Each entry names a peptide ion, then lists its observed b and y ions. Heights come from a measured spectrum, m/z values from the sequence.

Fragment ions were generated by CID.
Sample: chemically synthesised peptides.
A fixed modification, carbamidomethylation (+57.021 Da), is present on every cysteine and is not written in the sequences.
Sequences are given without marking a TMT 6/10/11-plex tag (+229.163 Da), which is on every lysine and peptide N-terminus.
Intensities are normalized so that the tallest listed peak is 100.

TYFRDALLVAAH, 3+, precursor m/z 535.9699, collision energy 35
[
156.077		3 (y(1))
227.114		2 (y(2))
298.151		1 (y(3))
397.219		1 (y(4))
399.229		1 (b(4)^2+)
456.742		5 (b(5)^2+)
492.261		1 (b(6)^2+)
548.803		2 (b(7)^2+)
605.345		12 (b(8)^2+)
641.350		3 (b(3))
654.879		12 (b(9)^2+)
690.398		60 (b(10)^2+)
725.916		100 (b(11)^2+)
]

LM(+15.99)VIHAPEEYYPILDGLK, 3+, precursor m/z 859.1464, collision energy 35
[
343.254		3 (b(1))
376.276		10 (y(1))
420.254		5 (b(5)^2+)
455.773		6 (b(6)^2+)
489.360		4 (y(2))
490.290		1 (b(2))
492.818		9 (y(7)^2+)
504.299		1 (b(7)^2+)
546.381		23 (y(3))
568.820		3 (b(8)^2+)
574.350		5 (y(8)^2+)
589.358		2 (b(3))
633.342		18 (b(9)^2+)
661.408		18 (y(4))
702.442		6 (b(4))
714.873		52 (b(10)^2+)
720.403		2 (y(10)^2+)
774.492		10 (y(5))
796.405		100 (b(11)^2+)
833.451		16 (y(12)^2+)
839.501		11 (b(5))
844.931		6 (b(12)^2+)
868.969		4 (y(13)^2+)
887.576		5 (y(6))
901.473		13 (b(13)^2+)
910.538		17 (b(6))
937.498		1 (y(14)^2+)
958.016		15 (b(14)^2+)
984.629		65 (y(7))
1015.529		21 (b(15)^2+)
1044.040		5 (b(16)^2+)
1100.582		10 (b(17)^2+)
1117.092		1 (y(17)^2+)
1147.692		8 (y(8))
1310.756		4 (y(9))
1428.740		1 (b(10))
1439.798		2 (y(10))
1591.803		5 (b(11))
1665.894		2 (y(12))
]

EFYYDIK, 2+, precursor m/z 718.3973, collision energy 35
[
359.213		18 (b(1))
376.276		17 (y(1))
489.360		96 (y(2))
506.281		16 (b(2))
604.387		11 (y(3))
669.345		17 (b(3))
767.450		16 (y(4))
832.408		9 (b(4))
930.513		15 (y(5))
947.435		100 (b(5))
1060.519		9 (b(6))
1077.582		19 (y(6))
]

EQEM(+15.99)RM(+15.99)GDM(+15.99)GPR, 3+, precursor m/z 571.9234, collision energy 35
[
476.229		60 (y(4))
549.728		30 (y(9)^2+)
616.314		50 (b(3))
619.771		100 (b(8)^2+)
]

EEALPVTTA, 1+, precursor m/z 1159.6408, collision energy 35
[
359.213		5 (b(1))
488.255		32 (b(2))
559.292		54 (b(3))
601.356		1 (y(6))
672.377		100 (b(4))
769.429		10 (b(5))
868.498		36 (b(6))
969.545		20 (b(7))
1070.593		13 (b(8))
]

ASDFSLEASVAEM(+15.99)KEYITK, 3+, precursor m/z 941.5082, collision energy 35
[
376.276		40 (y(1))
477.323		20 (y(2))
503.266		60 (b(3))
590.407		20 (y(3))
693.907		20 (y(7)^2+)
753.471		40 (y(4))
850.451		20 (b(6))
882.513		20 (y(5))
886.997		40 (y(11)^2+)
922.516		60 (y(12)^2+)
971.006		20 (b(14)^2+)
979.493		40 (b(7))
1035.527		40 (b(15)^2+)
1050.531		20 (b(8))
1117.059		20 (b(16)^2+)
1160.629		100 (y(16)^2+)
1173.601		20 (b(17)^2+)
1218.143		20 (y(17)^2+)
1261.659		20 (y(18)^2+)
1436.711		20 (b(12))
]

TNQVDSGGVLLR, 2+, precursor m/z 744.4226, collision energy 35
[
331.218		5 (b(1))
401.287		2 (y(3))
445.261		5 (b(2))
500.355		1 (y(4))
557.377		1 (y(5))
573.319		13 (b(3))
614.398		3 (y(6))
672.388		9 (b(4))
701.430		100 (y(7))
787.415		81 (b(5))
816.457		12 (y(8))
874.447		2 (b(6))
915.526		10 (y(9))
931.468		2 (b(7))
988.490		9 (b(8))
1043.584		3 (y(10))
1087.558		13 (b(9))
1157.627		9 (y(11))
1200.642		10 (b(10))
1313.726		7 (b(11))
]

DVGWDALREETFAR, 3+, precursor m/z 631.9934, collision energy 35
[
345.197		6 (b(1))
393.224		2 (y(3))
444.266		4 (b(2))
454.733		2 (y(7)^2+)
494.272		8 (y(4))
501.287		10 (b(3))
511.275		2 (y(8)^2+)
546.793		100 (y(9)^2+)
571.811		3 (b(8)^2+)
604.307		8 (y(10)^2+)
623.315		7 (y(5))
687.366		5 (b(4))
697.347		2 (y(11)^2+)
700.854		8 (b(10)^2+)
725.857		5 (y(12)^2+)
751.378		10 (b(11)^2+)
752.357		8 (y(6))
775.392		21 (y(13)^2+)
802.393		43 (b(5))
824.912		16 (b(12)^2+)
860.431		23 (b(13)^2+)
873.430		9 (b(6))
986.514		2 (b(7))
]

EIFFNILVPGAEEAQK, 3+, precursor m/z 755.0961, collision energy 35
[
376.276		17 (y(1))
472.297		2 (b(2))
481.261		1 (y(7)^2+)
504.334		15 (y(2))
529.788		100 (y(8)^2+)
575.371		10 (y(3))
579.322		9 (y(9)^2+)
619.365		3 (b(3))
635.864		2 (y(10)^2+)
692.406		2 (y(11)^2+)
704.414		8 (y(4))
833.457		9 (y(5))
880.477		15 (b(5))
904.494		2 (y(6))
961.515		3 (y(7))
993.561		13 (b(6))
1058.568		72 (y(8))
1106.645		8 (b(7))
1157.636		2 (y(9))
1205.713		60 (b(8))
]